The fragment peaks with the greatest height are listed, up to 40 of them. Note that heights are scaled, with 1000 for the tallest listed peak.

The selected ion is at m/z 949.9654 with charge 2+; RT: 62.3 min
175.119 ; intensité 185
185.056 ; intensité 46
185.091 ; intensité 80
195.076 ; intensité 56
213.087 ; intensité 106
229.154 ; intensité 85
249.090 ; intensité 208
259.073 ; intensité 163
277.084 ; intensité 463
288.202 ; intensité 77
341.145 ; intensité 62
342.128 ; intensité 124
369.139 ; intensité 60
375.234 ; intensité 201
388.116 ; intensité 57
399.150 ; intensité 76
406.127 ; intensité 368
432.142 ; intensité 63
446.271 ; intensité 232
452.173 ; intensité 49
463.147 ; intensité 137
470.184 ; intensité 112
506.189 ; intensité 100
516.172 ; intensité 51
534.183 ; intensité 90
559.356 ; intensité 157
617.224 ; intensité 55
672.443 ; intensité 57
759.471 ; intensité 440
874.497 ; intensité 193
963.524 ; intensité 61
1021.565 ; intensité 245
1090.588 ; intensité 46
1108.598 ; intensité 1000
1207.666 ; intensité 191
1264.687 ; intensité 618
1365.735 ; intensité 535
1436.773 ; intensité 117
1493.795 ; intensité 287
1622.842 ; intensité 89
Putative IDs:
1) M(+15.99)EEGATGVSFDSLLASLR (99%)
Modifications: oxidation on M1 | Elemental formula: C80H131N21O30S | Precursor error: +3.7 ppm | Matched intensity: 92% | Cleavages seen: 16 of 17 | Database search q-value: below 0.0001 | Precursor neutral mass: 1897.916 Da | Residues whose order the peaks leave open: M1-E2
What each peak is:
* 175.119 = y1
* 213.087 = b2-CH4SO
* 249.090 = a2
* 259.073 = b2-H2O
* 277.084 = b2
* 288.202 = y2
* 342.128 = b3-CH4SO
* 375.234 = y3
* 388.116 = b3-H2O
* 399.150 = b4-CH4SO
* 406.127 = b3
* 446.271 = y4
* 463.147 = b4
* 470.184 = b5-CH4SO
* 506.189 = a5
* 516.172 = b5-H2O
* 534.183 = b5
* 559.356 = y5
* 617.224 = b6-H2O
* 672.443 = y6
* 759.471 = y7
* 874.497 = y8
* 1021.565 = y9
* 1090.588 = y10-H2O
* 1108.598 = y10
* 1207.666 = y11
* 1264.687 = y12
* 1365.735 = y13
* 1436.773 = y14
* 1493.795 = y15
* 1622.842 = y16

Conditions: Proteins were proteolysed with trypsin. MS/MS on Q Exactive, fragmentation by HCD.